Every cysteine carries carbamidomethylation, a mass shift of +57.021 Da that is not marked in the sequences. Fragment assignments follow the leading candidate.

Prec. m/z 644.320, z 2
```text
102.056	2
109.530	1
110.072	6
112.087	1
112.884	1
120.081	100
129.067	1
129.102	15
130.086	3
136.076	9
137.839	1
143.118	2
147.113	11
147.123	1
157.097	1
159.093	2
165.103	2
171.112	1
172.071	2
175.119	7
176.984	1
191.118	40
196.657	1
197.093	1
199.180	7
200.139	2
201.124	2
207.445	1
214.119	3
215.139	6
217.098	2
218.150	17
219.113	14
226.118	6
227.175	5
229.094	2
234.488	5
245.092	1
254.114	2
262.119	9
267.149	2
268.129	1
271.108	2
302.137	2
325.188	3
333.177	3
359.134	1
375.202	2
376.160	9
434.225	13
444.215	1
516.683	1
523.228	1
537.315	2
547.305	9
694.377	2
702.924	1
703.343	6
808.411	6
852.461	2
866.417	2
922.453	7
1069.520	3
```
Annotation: immonium F = 120.081, y1-H2O = 129.102, y1-NH3 = 130.086, y1 = 147.113, a2 = 191.118, y2-H2O = 200.139, y2-NH3 = 201.124, int LT = 215.139, y2 = 218.150, b2 = 219.113, int NN = 229.094, int FN = 262.119, y3 = 333.177, int NFL = 375.202, int FNN = 376.160, y4 = 434.225, int FFNN = 523.228, y5 = 547.305, y6 = 694.377, y7 = 808.411, y8 = 922.453, y9 = 1069.520
First choice: AFFNNFLTDAK
ID confidence: 99%
Chemical formula: C61H86N14O17
Calculated monoisotopic mass: 1286.6295 Da
Matched intensity: 73%
Backbone bonds with an ion: 9 of 10
From protein: Serrate RNA effector molecule homolog (SRRT, Q9BXP5)
Residues: 748-758
Measured neutral mass: 1286.625 Da

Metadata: The sample under study is from Homo sapiens. Conditions of this sample: material: lung tissue; clinical group: lung squamous cell carcinoma tumor; method: label-free LC-MS/MS, Q Exactive, basic reversed-phase fractionation; fraction: bRPLC fraction 11. The method of fragmentation was HCD.